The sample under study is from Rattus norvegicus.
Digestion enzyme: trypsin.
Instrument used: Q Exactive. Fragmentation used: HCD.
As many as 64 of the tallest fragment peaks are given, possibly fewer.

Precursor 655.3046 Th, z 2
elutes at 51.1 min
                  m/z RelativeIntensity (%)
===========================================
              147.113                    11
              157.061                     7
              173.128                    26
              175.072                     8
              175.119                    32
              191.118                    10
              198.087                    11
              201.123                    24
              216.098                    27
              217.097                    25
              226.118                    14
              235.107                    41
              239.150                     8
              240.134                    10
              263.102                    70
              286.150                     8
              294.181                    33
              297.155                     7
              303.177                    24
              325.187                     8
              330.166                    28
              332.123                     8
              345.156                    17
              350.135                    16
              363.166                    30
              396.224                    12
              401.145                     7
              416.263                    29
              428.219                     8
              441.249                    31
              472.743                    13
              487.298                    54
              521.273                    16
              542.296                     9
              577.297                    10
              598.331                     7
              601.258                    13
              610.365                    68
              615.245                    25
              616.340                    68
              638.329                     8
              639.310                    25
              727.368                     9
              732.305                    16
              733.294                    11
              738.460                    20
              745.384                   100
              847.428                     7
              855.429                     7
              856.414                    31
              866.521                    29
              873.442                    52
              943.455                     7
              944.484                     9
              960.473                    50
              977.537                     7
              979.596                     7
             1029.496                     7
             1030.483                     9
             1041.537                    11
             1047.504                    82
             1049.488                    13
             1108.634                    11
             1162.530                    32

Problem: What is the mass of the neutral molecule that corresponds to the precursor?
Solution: That works out to 1308.595 Da: (m/z − 1.00728) × 2.

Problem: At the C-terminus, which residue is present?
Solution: That is arginine (R).

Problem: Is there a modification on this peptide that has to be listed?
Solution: No, none to report.

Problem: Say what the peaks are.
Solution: 175.119 is y1; 303.177 is y2; 416.263 is y3; 487.298 is y4; 616.340 is y5; 745.384 is y6; 873.442 is y7; 960.473 is y8; 1047.504 is y9; 1162.530 is y10; 263.102 is b2; 350.135 is b3; 286.150 is y2-NH3; 598.331 is y5-H2O; 727.368 is y6-H2O; 855.429 is y7-H2O; 856.414 is y7-NH3; 428.219 is y7-H2O++; 943.455 is y8-NH3; 1029.496 is y9-H2O; 1030.483 is y9-NH3; 332.123 is b3-H2O; 235.107 is a2; 157.061 is int(SS-H2O); 175.072 is int(SS); 198.087 is int(SQ-H2O); 216.098 is int(SQ)

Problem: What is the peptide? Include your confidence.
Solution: FDSSQEEALQR
Confidence: very strong, 99%